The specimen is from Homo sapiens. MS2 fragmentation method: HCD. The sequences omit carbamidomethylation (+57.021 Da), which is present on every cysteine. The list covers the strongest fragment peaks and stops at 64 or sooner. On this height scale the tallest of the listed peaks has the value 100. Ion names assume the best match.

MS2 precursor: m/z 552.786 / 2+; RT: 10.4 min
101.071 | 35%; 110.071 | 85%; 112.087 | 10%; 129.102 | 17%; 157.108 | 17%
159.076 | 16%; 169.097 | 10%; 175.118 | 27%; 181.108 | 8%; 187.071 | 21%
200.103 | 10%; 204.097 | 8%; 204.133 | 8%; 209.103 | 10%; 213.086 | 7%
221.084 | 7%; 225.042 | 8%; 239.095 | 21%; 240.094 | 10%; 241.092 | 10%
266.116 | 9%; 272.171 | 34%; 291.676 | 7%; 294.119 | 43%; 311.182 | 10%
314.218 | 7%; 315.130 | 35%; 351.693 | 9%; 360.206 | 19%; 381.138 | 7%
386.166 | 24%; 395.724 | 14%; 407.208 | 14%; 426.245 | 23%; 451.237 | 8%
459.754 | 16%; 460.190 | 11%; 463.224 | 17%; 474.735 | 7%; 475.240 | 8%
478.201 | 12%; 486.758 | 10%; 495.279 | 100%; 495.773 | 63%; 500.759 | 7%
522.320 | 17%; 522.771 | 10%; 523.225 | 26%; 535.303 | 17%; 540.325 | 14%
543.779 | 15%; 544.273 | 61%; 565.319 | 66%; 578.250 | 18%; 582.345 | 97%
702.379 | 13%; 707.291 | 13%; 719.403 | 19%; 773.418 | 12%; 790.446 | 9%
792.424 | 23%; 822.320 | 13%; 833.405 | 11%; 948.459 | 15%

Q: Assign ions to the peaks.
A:
175.118 y1 +R
272.171 y2 +P
582.345 y5 +PGR
291.676 y5++
719.403 y6 +H
360.206 y6++
790.446 y7 +A
395.724 y7++
459.754 y8++ +Q
187.071 b2 +DA
315.130 b3 +Q
386.166 b4 +A
523.225 b5 +H
833.405 b8 +PGR
157.108 y1-H2O
565.319 y5-NH3
702.379 y6-NH3
351.693 y6-NH3++
773.418 y7-NH3
451.237 y8-NH3++
486.758 y9-NH3++
159.076 a2
543.779 prec-H2O++
544.273 prec-NH3++
181.108 int(AH-CO)
200.103 int(AQ)
209.103 int(AH)
311.182 int(PGR)
101.071 imm. Q
110.071 imm. H
112.087 imm. R-NH3

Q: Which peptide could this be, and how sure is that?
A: DAQAHPGRPR
Confidence in the match: confident

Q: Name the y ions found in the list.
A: y1, y2, y5, y6, y7 and y8.

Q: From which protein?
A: Lysosomal alpha-glucosidase (GAA, P10253), residues 67 to 76.

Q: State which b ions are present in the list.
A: b2, b3, b4, b5 and b8.

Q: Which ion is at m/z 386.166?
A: m/z 386.166 is assigned as b4, that is, the first 4 residues (DAQA), charge 1+.